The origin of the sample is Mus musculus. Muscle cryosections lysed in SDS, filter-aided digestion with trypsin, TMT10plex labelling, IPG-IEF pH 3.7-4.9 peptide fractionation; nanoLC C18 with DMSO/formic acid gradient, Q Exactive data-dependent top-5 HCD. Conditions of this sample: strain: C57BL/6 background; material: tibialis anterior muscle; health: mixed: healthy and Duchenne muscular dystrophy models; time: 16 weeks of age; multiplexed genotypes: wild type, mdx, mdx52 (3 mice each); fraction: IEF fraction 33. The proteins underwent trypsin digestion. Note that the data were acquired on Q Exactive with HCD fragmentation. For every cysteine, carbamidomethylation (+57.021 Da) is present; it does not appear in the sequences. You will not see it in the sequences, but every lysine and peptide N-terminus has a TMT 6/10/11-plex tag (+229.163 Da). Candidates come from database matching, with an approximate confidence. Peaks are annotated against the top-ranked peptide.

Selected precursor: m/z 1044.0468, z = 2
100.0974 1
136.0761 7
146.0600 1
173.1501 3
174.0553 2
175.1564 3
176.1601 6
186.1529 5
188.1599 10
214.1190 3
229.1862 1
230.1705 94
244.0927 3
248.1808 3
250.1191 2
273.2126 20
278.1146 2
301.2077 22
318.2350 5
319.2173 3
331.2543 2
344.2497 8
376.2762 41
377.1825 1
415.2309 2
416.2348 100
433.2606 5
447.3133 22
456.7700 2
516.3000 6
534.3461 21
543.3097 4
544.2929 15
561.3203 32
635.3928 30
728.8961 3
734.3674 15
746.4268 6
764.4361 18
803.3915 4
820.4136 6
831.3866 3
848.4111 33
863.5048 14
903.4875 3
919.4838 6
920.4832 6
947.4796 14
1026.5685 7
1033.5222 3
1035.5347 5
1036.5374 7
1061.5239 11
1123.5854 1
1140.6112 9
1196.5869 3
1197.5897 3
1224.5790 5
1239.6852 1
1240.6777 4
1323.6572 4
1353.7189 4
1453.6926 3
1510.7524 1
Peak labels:
| m/z | ion |
|---|---|
| 416.2348 | b2 |
| 230.1705 | tag ion |
| 376.2762 | y1 |
| 848.4111 | b5 |
| 635.3928 | y4 |
| 301.2077 | b1 |
| 447.3133 | y2 |
| 534.3461 | y3 |
| 273.2126 | a1 |
| 764.4361 | y5 |
| 544.2929 | b3 |
| 734.3674 | b4 |
| 947.4796 | b6 |
| 863.5048 | y6 |
| 1061.5239 | b7 |
| 1140.6112 | y8 |
| 1026.5685 | y7 |
| 136.0761 | imm Y |
| 820.4136 | a5 |
| 746.4268 | y5-H2O |
| 920.4832 | a6 13C |
| 516.3000 | a3 |
| 919.4838 | a6 |
| 1035.5347 | parent-NH3++ |
| 1224.5790 | b8 |
| 1323.6572 | b9 |
| 1353.7189 | y10 |
| 1197.5897 | a8 13C |
| 831.3866 | b5-NH3 |
| 1196.5869 | a8 |
| 214.1190 | int NV |
| 244.0927 | int DQ |
| 1033.5222 | a7 |
| 278.1146 | int NY |
| 250.1191 | int NY-CO |
| 1239.6852 | y9 |
| 377.1825 | int VNY |
| 1123.5854 | y8-NH3 |
Matches:
1. ADQW[Trp->Kynurenin]NVNYVETSAK: 90%
PTMs: oxidation to kynurenine on W4; Chemical formula: C86[13C]8H145N21[15N]2O30; Intensity explained: 82%; Backbone bonds with an ion: 13 of 13; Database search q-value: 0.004; Organism: Mus musculus; Residues whose order the peaks leave open: none